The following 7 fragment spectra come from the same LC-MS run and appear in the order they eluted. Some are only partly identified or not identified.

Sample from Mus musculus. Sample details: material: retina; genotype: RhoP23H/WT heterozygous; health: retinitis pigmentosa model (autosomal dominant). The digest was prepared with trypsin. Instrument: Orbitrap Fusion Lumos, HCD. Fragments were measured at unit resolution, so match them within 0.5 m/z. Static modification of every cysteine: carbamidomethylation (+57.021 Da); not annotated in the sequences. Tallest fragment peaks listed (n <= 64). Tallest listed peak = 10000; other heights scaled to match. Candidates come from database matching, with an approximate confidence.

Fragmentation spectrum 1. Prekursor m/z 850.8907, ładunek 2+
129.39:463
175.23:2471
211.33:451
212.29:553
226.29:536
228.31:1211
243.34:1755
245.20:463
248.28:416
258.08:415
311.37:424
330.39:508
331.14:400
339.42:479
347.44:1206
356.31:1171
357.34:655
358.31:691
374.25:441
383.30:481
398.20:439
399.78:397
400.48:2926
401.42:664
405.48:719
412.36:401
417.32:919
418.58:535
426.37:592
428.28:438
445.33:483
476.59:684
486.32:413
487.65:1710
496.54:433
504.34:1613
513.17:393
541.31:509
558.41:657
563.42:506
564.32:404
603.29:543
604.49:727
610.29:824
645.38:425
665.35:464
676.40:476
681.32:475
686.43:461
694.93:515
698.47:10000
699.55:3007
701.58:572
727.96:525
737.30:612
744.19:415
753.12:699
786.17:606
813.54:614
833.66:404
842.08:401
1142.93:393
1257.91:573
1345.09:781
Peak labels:
m/z 175.23: y1
m/z 400.48: y4
m/z 698.47: y7
m/z 813.54: y8
m/z 228.31: b2
m/z 357.34: b3
m/z 383.30: y4-NH3
m/z 211.33: b2-NH3
m/z 339.42: b3-H2O
m/z 426.37: b4-H2O
m/z 541.31: b5-H2O
m/z 842.08: parent-H2O(2+)
m/z 401.42: y4 M+1
m/z 699.55: y7 M+1
Ranking:
1. LNQ[+0.9840]SDSIEDPNSPAGR (confidence 65%)
2. LNQSDSIEDPNSPAGR selected as M+1 (confidence 10%)
3. LNQSDSIEDPN[+0.9840]SPAGR (confidence 5%)
4. something unlisted (confidence 20%)

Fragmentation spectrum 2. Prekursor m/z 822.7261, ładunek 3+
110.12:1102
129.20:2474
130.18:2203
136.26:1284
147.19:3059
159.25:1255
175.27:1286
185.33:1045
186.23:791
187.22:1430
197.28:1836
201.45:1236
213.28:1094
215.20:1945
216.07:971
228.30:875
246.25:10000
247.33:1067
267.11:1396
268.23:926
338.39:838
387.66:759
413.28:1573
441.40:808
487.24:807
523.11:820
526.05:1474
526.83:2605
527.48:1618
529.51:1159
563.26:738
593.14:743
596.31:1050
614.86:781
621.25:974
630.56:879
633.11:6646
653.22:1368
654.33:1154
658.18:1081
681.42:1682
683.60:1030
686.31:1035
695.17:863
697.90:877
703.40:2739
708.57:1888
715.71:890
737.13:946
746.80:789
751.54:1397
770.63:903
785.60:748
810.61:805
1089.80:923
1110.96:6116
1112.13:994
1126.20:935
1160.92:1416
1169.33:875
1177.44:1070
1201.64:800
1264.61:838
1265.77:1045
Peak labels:
m/z 147.19: y1
m/z 246.25: y2
m/z 703.40: y6
m/z 526.83: y8(2+)
m/z 1264.61: y10
m/z 633.11: y10(2+)
m/z 1126.20: y18(2+)
m/z 215.20: b2
m/z 681.42: b6
m/z 1201.64: b10
m/z 1110.96: b18(2+)
m/z 129.20: y1-H2O
m/z 197.28: b2-H2O
m/z 413.28: b4-H2O
m/z 187.22: a2
m/z 110.12: immonium H
m/z 136.26: immonium Y
m/z 159.25: immonium W
Ranking:
1. LTESLHEVYEPDWYGREDVK selected as M+1 (confidence 40%)
2. something unlisted (confidence 60%)

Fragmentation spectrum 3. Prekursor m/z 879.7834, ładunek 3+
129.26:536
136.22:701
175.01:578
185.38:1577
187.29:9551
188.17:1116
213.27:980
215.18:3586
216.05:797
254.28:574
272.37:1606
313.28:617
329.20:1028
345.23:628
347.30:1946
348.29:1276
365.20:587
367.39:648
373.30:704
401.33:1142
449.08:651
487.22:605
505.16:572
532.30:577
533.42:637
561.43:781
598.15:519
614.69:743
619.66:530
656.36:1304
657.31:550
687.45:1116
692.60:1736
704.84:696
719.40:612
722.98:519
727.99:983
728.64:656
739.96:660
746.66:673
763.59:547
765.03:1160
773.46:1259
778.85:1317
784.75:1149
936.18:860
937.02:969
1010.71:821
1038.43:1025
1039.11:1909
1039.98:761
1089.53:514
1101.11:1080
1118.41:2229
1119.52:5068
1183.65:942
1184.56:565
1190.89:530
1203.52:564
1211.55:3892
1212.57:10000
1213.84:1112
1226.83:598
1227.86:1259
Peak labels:
m/z 763.59: y7
m/z 1227.86: y12
m/z 614.69: y12(2+)
m/z 692.60: y13(2+)
m/z 727.99: y14(2+)
m/z 778.85: y15(2+)
m/z 1038.43: y20(2+)
m/z 1211.55: y23(2+)
m/z 215.18: b2
m/z 272.37: b3
m/z 401.33: b4
m/z 561.43: b5
m/z 187.29: a2
Ranking:
1. TLGECGFTSQTARPQAPATVGLAFR selected as M+1 (confidence 35%)
2. TLGECGFTSQ[+0.9840]TARPQAPATVGLAFR (confidence 30%)
3. TLGECGFTSQTARPQ[+0.9840]APATVGLAFR (confidence 25%)

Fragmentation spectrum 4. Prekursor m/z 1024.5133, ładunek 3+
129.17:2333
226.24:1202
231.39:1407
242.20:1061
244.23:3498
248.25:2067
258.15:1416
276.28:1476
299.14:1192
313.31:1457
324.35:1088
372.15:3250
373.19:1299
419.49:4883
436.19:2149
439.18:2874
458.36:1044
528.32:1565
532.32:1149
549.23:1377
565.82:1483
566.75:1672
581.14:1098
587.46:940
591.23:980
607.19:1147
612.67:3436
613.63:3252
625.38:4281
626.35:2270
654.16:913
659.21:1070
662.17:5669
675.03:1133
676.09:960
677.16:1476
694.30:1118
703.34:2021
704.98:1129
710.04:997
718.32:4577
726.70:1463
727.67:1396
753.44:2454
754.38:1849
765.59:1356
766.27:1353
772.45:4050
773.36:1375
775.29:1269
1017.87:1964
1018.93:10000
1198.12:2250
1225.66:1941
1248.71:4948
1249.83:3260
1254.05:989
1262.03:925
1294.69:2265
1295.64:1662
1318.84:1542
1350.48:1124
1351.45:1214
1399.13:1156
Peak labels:
m/z 372.15: y3
m/z 528.32: y4
m/z 772.45: y6
m/z 1248.71: y11
m/z 703.34: y13(2+)
m/z 753.44: y14(2+)
m/z 1198.12: y22(2+)
m/z 1262.03: y23(2+)
m/z 1318.84: y24(2+)
m/z 276.28: b2
m/z 436.19: b3
m/z 549.23: b4
m/z 677.16: b5
m/z 532.32: b4-NH3
m/z 659.21: b5-H2O
m/z 248.25: a2
m/z 258.15: b2-H2O or y2-NH3
m/z 1399.13: b25(2+) or y25(2+)
m/z 1018.93: parent-H2O(3+)
m/z 773.36: y6 M+1
m/z 1249.83: y11 M+1
Ranking:
1. QFCLQN[+0.9840]AQHDPLLTGVSSSTNPFRPQK (confidence 30%)
2. QFCLQNAQHDPLLTGVSSSTN[+0.9840]PFRPQK (confidence 25%)
3. QFCLQNAQ[+0.9840]HDPLLTGVSSSTNPFRPQK (confidence 20%)
4. QFCLQNAQHDPLLTGVSSSTNPFRPQK selected as M+1 (confidence 20%)

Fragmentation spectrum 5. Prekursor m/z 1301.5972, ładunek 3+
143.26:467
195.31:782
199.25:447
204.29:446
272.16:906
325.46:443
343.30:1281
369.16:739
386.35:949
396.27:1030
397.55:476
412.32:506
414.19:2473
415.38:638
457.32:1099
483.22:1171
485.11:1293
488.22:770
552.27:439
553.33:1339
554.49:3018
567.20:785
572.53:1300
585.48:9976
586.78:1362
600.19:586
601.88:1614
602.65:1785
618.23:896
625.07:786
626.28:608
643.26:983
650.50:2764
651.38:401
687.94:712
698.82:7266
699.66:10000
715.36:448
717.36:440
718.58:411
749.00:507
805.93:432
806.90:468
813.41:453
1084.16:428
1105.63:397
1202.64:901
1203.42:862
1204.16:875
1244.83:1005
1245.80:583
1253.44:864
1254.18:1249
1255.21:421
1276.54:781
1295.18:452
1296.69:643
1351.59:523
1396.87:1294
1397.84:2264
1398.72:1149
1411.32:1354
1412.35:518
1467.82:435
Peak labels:
m/z 488.22: y4
m/z 585.48: y5
m/z 1105.63: y9
m/z 553.33: y9(2+)
m/z 1202.64: y10
m/z 601.88: y10(2+)
m/z 650.50: y11(2+)
m/z 1396.87: y12
m/z 698.82: y12(2+)
m/z 806.90: y14(2+)
m/z 1276.54: y22(2+)
m/z 1467.82: y26(2+)
m/z 143.26: b2
m/z 272.16: b3
m/z 343.30: b4
m/z 414.19: b5
m/z 572.53: b7
m/z 643.26: b8
m/z 1351.59: b14
m/z 1254.18: b24(2+)
m/z 396.27: b5-H2O
m/z 554.49: b7-H2O
m/z 386.35: a5
m/z 457.32: a6
m/z 485.11: b6 or b10(2+)
m/z 415.38: b5 M+1
Ranking:
1. AAEAAASAYYNPGNPHNVYMPTSQ[+0.9840]PPPPPYYPPEDK (confidence 35%)
2. AAEAAASAYYNPGNPHN[+0.9840]VYMPTSQPPPPPYYPPEDK (confidence 30%)
3. AAEAAASAYYN[+0.9840]PGNPHNVYMPTSQPPPPPYYPPEDK (confidence 10%)
4. something unlisted (confidence 25%)

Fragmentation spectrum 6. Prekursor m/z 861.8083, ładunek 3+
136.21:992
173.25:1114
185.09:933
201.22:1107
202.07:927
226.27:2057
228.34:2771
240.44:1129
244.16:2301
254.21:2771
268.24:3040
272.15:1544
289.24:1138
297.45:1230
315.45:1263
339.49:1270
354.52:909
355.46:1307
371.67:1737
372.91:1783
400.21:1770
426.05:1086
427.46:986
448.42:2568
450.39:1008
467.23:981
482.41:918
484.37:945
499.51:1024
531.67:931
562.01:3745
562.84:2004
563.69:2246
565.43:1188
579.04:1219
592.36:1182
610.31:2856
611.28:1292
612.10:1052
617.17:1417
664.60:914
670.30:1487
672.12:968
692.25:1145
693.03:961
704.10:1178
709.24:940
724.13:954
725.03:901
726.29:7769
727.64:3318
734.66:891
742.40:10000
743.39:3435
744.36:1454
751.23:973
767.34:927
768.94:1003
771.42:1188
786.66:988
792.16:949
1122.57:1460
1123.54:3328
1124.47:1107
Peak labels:
m/z 244.16: y2
m/z 742.40: y7
m/z 371.67: y7(2+)
m/z 1122.57: y11
m/z 562.01: y11(2+)
m/z 726.29: y14(2+)
m/z 272.15: b3
m/z 400.21: b4
m/z 610.31: b6
m/z 592.36: b6-H2O
m/z 611.28: b6 M+1
m/z 743.39: y7 M+1
Ranking:
1. ATVQPLPQAAGPSNQPGLLPSVSQPK selected as M+1 (confidence 85%)
2. something unlisted (confidence 15%)

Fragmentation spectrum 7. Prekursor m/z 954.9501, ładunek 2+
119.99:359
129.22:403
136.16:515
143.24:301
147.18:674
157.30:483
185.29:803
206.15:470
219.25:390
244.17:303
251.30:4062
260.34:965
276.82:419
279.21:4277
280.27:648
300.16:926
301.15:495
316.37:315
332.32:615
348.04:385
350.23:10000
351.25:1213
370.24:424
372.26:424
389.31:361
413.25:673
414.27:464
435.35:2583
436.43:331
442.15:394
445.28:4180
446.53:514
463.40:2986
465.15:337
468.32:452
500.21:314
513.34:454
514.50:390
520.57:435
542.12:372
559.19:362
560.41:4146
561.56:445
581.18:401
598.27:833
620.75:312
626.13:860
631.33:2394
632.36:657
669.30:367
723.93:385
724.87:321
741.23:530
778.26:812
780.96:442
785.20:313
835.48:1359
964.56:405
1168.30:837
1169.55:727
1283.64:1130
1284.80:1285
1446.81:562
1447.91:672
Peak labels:
m/z 147.18: y1
m/z 260.34: y2
m/z 445.28: y4
m/z 560.41: y5
m/z 631.33: y6
m/z 778.26: y7
m/z 835.48: y8
m/z 964.56: y9
m/z 1283.64: y12
m/z 723.93: y13(2+)
m/z 279.21: b2
m/z 350.23: b3
m/z 463.40: b4
m/z 626.13: b5
m/z 741.23: b6
m/z 129.22: y1-H2O
m/z 370.24: y3-H2O
m/z 332.32: b3-H2O
m/z 251.30: a2
m/z 435.35: a4
m/z 598.27: a5
m/z 119.99: immonium F
m/z 136.16: immonium Y
m/z 351.25: b3 M+1
m/z 561.56: y5 M+1
m/z 632.36: y6 M+1
Ranking:
1. MFAIYDGFEGFAN[+0.9840]GQIK (confidence 95%)
2. MFAIYDGFEGFANGQ[+0.9840]IK (confidence 5%)